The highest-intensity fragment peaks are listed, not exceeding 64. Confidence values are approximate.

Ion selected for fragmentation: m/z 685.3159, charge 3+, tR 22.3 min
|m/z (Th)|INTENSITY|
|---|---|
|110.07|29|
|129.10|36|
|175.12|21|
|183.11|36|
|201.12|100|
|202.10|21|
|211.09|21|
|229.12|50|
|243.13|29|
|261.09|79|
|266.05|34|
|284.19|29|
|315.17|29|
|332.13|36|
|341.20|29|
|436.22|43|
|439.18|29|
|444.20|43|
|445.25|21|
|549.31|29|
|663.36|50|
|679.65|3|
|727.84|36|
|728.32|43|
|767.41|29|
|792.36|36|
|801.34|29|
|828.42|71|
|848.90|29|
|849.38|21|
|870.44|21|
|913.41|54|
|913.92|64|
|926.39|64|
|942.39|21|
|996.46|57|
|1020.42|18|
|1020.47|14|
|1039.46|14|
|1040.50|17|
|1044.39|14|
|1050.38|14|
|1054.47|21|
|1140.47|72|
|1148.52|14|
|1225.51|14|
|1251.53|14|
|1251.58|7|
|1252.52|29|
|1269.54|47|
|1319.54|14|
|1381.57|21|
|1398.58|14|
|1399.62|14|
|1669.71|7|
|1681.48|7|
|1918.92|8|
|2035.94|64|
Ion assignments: 175.12: y1, 201.12: a2, 229.12: b2, 436.22: y3, 549.31: y4, 663.36: y5, 679.65: p-NH3+++, 767.41: b7-H2O, 792.36: y11++, 801.34: b12-NH3++, 913.41: y13++, 1251.53: y8-H2O, 1252.52: y8-NH3, 1269.54: y8, 1381.57: y9-NH3, 1398.58: y9
First choice: EVLEGKEPTC(gsh)NIFNR
Confidence: fairly confident
Alternative assignments: none found
Formula: C85H136N24O31S2 | Calculated monoisotopic mass: 2052.9245 Da | Precursor mass error: +0.7 ppm | Intensity explained: 31% | Bond coverage: 8 of 14

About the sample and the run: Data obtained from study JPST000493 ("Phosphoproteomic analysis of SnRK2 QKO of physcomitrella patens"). Conditions of this sample: organism: Physcomitrella patens. The enzyme used for digestion was trypsin. The experiment used TripleTOF 5600 as its mass spectrometer.